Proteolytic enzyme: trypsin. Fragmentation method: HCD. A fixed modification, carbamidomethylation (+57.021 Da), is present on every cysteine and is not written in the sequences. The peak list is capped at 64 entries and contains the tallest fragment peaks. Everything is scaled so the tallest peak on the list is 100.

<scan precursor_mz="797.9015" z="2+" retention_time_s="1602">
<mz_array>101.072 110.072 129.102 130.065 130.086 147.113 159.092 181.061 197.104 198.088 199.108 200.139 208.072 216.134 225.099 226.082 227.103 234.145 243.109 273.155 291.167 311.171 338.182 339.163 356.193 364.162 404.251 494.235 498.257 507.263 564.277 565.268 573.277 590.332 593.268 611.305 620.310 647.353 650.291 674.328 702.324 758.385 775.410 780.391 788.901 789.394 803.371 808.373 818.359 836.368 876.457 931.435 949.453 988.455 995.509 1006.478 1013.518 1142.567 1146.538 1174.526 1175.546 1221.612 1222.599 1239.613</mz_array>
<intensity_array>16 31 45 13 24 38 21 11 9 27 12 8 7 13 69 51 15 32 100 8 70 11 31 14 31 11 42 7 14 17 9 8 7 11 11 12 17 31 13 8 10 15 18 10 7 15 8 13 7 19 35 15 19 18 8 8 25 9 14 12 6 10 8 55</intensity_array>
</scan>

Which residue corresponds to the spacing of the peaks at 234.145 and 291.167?
With a residue mass of 57.021, glycine (G) matches the gap of 57.022.

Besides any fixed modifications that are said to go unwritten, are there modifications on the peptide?
No, none.

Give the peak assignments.
147.113  y1 +K
234.145  y2 +S
291.167  y3 +G
404.251  y4 +L
590.332  y5 +W
647.353  y6 +G
775.410  y7 +Q
876.457  y8 +T
1013.518  y9 +H
507.263  y9 2+
1142.567  y10 +E
1239.613  y11 +P
620.310  y11 2+
243.109  b2 +QN
356.193  b3 +L
129.102  y1-H2O
130.086  y1-NH3
216.134  y2-H2O
273.155  y3-H2O
758.385  y7-NH3
995.509  y9-H2O
498.257  y9-H2O 2+
1221.612  y11-H2O
611.305  y11-H2O 2+
225.099  b2-H2O
226.082  b2-NH3
338.182  b3-H2O
339.163  b3-NH3
564.277  b5-H2O
565.268  b5-NH3
702.324  b6-NH3
803.371  b7-NH3
931.435  b8-NH3
988.455  b9-NH3
494.235  b9-H2O 2+
1174.526  b10-NH3
101.072  a1
788.901  precursor-H2O 2+
789.394  precursor-NH3 2+
199.108  internal PE-CO
227.103  internal PE
364.162  internal PEH
593.268  internal PEHTQ
650.291  internal PEHTQG
110.072  imm(H)
159.092  imm(W)

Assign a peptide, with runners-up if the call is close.
- QNLPEHTQGWLGSK [0.99]

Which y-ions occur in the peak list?
y1, y2, y3, y4, y5, y6, y7, y8, y9, y10 and y11.

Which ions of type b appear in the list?
b2 and b3.

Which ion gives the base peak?
That peak, m/z 243.109, is b2: the first 2 residues (QN), charge 1+.